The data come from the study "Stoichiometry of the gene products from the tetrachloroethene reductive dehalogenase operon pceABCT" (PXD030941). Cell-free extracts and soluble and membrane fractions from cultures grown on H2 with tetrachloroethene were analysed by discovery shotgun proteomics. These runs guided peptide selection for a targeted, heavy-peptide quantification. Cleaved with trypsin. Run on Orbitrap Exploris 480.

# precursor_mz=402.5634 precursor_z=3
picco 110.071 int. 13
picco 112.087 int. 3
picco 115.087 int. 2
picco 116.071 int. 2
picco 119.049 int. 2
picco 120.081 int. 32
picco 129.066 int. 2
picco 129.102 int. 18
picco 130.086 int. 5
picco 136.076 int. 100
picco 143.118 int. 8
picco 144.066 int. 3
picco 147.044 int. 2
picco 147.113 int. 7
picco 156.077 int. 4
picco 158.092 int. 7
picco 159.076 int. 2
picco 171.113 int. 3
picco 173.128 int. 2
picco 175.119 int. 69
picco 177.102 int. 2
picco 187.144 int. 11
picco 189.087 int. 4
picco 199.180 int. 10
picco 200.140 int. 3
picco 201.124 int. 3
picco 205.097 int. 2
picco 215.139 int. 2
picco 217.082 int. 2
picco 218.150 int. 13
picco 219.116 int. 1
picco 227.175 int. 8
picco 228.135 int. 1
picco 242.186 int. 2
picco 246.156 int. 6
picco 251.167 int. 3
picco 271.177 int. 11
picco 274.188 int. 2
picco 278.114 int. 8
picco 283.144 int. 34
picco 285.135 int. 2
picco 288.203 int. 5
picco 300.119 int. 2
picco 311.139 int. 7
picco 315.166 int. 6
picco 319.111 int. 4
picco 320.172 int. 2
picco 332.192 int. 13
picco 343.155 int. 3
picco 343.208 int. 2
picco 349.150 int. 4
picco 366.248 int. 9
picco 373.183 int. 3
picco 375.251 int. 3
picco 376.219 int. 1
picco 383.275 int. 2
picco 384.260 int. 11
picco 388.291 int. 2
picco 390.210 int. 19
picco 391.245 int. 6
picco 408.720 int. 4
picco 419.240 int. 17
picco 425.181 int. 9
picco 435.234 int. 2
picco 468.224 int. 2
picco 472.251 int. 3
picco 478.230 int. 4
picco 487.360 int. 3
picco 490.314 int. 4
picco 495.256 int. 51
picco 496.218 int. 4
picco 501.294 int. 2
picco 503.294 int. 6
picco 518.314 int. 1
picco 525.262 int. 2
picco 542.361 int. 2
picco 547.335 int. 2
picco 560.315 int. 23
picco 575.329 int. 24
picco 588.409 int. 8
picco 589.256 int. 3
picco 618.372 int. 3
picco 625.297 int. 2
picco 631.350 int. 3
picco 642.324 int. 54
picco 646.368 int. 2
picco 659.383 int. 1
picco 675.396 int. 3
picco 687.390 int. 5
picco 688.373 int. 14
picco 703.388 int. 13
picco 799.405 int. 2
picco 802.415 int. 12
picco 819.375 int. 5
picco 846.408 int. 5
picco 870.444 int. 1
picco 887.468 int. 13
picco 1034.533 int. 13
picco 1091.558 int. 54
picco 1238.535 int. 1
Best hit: RYVVGAGINTR
Confidence: 99%
Lower-ranked matches: n/a
Modifications: none
Backbone bonds with an ion: 8 of 10
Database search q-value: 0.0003
Measured neutral mass: 1204.668 Da
Order not shown by the fragments: R1-Y2, N9-T10
Peak assignments:
175.12	y1 +R
390.21	y3 +NT
503.29	y4 +I
560.32	y5 +G
631.35	y6 +A
688.37	y7 +G
320.17	b2 +RY
419.24	b3 +V
518.31	b4 +V
575.33	b5 +G
646.37	b6 +A
703.39	b7 +G
158.09	y1-17
373.18	y3-17
391.25	a3
490.31	a4
547.34	a5
618.37	a6
675.40	a7
228.14	int(VGA)
112.09	immonium R-17
136.08	immonium Y